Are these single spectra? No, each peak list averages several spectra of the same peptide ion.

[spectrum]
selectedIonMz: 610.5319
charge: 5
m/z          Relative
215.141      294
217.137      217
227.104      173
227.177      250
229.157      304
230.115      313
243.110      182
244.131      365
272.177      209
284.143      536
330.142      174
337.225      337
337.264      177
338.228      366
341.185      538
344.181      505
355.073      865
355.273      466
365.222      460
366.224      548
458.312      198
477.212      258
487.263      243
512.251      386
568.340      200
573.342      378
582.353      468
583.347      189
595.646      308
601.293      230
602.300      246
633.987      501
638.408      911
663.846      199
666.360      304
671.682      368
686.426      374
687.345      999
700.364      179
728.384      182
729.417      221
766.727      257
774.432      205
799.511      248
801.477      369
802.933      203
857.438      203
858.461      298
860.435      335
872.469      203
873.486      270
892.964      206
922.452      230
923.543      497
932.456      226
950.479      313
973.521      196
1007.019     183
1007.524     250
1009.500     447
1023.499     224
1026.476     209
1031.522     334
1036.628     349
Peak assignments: 243.11 -> y2; 330.14 -> y3; 477.21 -> y4; 687.35 -> y6; 344.18 -> y6^2; 872.47 -> y8; 973.52 -> y9; 487.26 -> y9^2; 700.36 -> y13^2; 857.44 -> y16^2; 892.96 -> y17^2; 595.65 -> y17^3; 950.48 -> y18^2; 633.99 -> y18^3; 1007.02 -> y19^2; 671.68 -> y19^3; 728.38 -> y21^3; 766.73 -> y22^3; 355.27 -> b3; 638.41 -> b5; 923.54 -> b8; 1036.63 -> b9; 337.26 -> b3-H2O; 230.12 -> internal-ATG; 244.13 -> internal-AAT; 512.25 -> internal-PWID; 1007.52 -> y19^2 iso1
First choice: KLLPWIDGLLDAGEKHFAATGKPLFSSH
Certainty: 99%
Next best: none
Chemical formula: C143H218N36O38; Monoisotopic mass: 3047.6233 Da; Protein match: Fructose-bisphosphate aldolase class 2 (fbaA, P0AB71); Taxon: Escherichia coli; Residues whose order the peaks leave open: K1-L3, P4-W5, G13-K15, H16-A19, G21-K22, P23-L24, S27-H28

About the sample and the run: The sample analysed here came from Escherichia coli. Fragmentation = HCD.